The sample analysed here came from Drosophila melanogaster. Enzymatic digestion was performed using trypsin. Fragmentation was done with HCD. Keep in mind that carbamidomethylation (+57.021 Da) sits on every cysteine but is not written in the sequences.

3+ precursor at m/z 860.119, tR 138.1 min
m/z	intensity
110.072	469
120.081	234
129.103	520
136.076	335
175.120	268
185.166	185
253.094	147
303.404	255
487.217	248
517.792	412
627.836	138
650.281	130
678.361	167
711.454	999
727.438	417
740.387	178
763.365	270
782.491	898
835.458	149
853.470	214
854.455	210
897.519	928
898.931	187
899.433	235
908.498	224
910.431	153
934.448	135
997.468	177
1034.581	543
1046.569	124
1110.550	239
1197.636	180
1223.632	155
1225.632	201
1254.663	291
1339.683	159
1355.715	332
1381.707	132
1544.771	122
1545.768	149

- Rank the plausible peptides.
  KGGEDYIFSLLTGYHDAPAGVVLR
Match probability: 0.99

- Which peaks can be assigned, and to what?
  711.45 = y7, 897.52 = y9, 782.49 = y8, 1034.58 = y10, 110.07 = immonium H, 517.79 = y10(2+), 136.08 = immonium Y, 1355.72 = y13, 1254.66 = y12, 763.37 = b7, 175.12 = y1, 487.22 = b5, 1110.55 = b10, 899.43 = b16(2+) 13C, 120.08 = immonium F, 908.50 = y17(2+), 1225.63 = y23(2+), 898.93 = b16(2+), 1197.64 = y11, 997.47 = b9, 678.36 = y13(2+), 1223.63 = b11, 910.43 = b8, 1545.77 = b14 13C, 253.09 = internal-HD, 627.84 = y12(2+), 934.45 = b17(2+), 1381.71 = b13, 650.28 = b6, 1046.57 = y19(2+), 1544.77 = b14